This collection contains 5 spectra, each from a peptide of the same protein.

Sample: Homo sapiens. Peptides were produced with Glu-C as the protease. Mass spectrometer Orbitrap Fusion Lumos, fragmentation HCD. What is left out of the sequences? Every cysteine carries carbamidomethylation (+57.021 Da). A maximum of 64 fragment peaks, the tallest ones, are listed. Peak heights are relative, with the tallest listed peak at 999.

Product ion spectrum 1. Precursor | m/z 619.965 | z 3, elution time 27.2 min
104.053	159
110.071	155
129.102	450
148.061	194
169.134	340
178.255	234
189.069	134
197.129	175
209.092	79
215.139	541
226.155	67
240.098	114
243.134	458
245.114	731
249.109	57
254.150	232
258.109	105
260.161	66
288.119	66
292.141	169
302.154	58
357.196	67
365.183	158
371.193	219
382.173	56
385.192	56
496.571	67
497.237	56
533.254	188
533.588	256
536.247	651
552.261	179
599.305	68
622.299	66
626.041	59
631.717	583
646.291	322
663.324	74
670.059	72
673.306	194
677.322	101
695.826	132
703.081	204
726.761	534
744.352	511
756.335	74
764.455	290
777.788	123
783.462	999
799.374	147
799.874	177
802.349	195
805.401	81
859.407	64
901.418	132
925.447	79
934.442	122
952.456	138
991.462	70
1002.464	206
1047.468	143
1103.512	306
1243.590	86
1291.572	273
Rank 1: LEQPVGMTTVEHPGHPE
Reliability: confident
Ions assigned:
ion	m/z
y2	245.114
y5	536.247
a2	215.139
y14^2	744.352
b2	243.134
int(PV-CO)	169.134
y12^2	646.291
y10	1103.512
y12	1291.572
int(PVG)	254.150
b3	371.193
y9	1002.464
y7	802.349
y1	148.061
y6	673.306
y10^2	552.261
y15-NH3^2	799.874
int(PV)	197.129
int(HPG)	292.141
immonium M	104.053
immonium H	110.071
y15-H2O^2	799.374
int(GM)	189.069
y8	901.418
y13^2	695.826
int(EQ-H2O)	240.098
int(EQ)	258.109
y14^3	496.571
y3	382.173
int(PVGM)	385.192

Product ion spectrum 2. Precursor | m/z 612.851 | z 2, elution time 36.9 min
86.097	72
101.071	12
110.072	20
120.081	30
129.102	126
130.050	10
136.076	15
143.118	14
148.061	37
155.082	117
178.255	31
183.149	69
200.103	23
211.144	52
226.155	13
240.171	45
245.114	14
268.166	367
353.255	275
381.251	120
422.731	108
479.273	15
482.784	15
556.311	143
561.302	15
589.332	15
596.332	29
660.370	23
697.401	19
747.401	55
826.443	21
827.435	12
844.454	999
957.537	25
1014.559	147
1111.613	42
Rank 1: LPGLPSATRALE
Reliability: confident
Ions assigned:
ion	m/z
y8	844.454
b3	268.166
a4	353.255
y10	1014.559
y11^2	556.311
b4	381.251
int(PG)	155.082
y8^2	422.731
immonium L/I	86.097
a2	183.149
y7	747.401
b2	211.144
a3	240.171
y11	1111.613
y1	148.061
y9	957.537
y6	660.370
y8-H2O	826.443
b10^2	482.784
y5	589.332
y9^2	479.273
y1-H2O	130.050

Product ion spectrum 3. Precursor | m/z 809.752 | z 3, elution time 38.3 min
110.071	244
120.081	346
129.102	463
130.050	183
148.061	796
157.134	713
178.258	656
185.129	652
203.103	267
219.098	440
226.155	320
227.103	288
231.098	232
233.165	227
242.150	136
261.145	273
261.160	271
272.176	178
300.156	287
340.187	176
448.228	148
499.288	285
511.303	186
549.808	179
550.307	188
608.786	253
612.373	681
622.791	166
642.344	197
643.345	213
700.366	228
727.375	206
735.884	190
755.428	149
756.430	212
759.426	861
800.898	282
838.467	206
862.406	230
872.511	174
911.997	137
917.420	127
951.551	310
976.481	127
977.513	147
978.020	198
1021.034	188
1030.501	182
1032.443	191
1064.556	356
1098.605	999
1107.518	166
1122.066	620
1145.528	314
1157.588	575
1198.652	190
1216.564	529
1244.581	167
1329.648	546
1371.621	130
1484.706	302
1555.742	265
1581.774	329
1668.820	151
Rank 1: IADSSMTRPQELPELPKTTALE
Reliability: confident
Ions assigned:
ion	m/z
y10	1098.605
y7	759.426
y1	148.061
a2	157.134
int(PKTTAL)	612.373
b2	185.129
y20^2	1122.066
y21^2	1157.588
b12	1329.648
b11	1216.564
y19^2	1064.556
int(PK)	226.155
int(PE)	227.103
b3	300.156
int(PKTTA)	499.288
y2	261.145
int(TT)	203.103
b14	1555.742
b11^2	608.786
b8	862.406
y17^2 isotope	978.020
y18^2	1021.034
y10^2 isotope	550.307
y1-H2O	130.050
y10^2	549.808
int(ELP)	340.187
y8	872.511
b15	1668.820
y17^2	977.513
y16^2	911.997

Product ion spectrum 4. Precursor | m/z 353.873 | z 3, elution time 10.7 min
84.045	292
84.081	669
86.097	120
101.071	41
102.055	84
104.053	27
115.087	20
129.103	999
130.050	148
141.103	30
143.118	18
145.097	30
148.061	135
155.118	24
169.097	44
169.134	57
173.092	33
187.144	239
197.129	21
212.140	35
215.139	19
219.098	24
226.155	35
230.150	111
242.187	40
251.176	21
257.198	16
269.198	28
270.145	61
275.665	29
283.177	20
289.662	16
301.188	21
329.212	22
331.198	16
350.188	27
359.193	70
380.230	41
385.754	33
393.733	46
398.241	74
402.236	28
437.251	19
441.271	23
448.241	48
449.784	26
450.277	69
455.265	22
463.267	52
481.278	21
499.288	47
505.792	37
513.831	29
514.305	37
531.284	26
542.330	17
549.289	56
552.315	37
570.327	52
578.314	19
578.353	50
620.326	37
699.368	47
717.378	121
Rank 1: TLKPATKTAE
Reliability: confident
Ions assigned:
ion	m/z
immonium K-NH3	84.081
immonium E-H2O	84.045
a2	187.144
y1-H2O	130.050
y1	148.061
y7	717.378
immonium L/I	86.097
immonium E	102.055
int(KPAT)	398.241
y7^2	359.193
int(PAT)	270.145
y5	549.289
int(PATKTA)	570.327
y4	448.241
int(PATKT)	499.288
y7-H2O	699.368
y6	620.326
int(ATKT)	402.236
y7-H2O^2	350.188
y5-H2O	531.284
y2	219.098
int(ATK)	301.188
b2-H2O	197.129
int(ATK-H2O)	283.177
b2	215.139
int(TKT)	331.198

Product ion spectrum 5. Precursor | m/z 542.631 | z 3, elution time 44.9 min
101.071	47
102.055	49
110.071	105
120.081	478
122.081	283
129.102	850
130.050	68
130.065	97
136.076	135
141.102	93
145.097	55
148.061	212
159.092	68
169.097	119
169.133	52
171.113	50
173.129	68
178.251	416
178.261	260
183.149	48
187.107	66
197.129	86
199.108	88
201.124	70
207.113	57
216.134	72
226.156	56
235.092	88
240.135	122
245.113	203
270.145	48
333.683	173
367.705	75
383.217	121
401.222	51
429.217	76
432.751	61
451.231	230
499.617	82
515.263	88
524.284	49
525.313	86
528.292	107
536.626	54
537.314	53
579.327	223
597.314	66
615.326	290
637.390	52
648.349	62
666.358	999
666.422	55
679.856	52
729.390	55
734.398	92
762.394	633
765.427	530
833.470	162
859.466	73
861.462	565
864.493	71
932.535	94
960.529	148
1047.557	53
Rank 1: [Gln->pyro-Glu]-QIFRSFVVSKFRE
Reliability: confident
Ions assigned:
ion	m/z
y5	666.358
b6	762.394
b7	861.462
y6	765.427
immonium F	120.081
b5	615.326
y3	451.231
y4	579.327
y1	148.061
y5^2	333.683
a7	833.470
b8	960.529
y6^2	383.217
int(VS-H2O)	169.097
b4	528.292
a8	932.535
a6	734.398
a2	197.129
int(SK)	216.134
y7	864.493
y1-H2O	130.050
b5-H2O	597.314
int(VS)	187.107
y5-H2O	648.349
y7^2	432.751
b2-H2O	207.113
p-H2O^3	536.626
b9	1047.557
immonium E	102.055
b9^2	524.284
immonium Q	101.071

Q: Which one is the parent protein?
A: Protein SON (SON, P18583).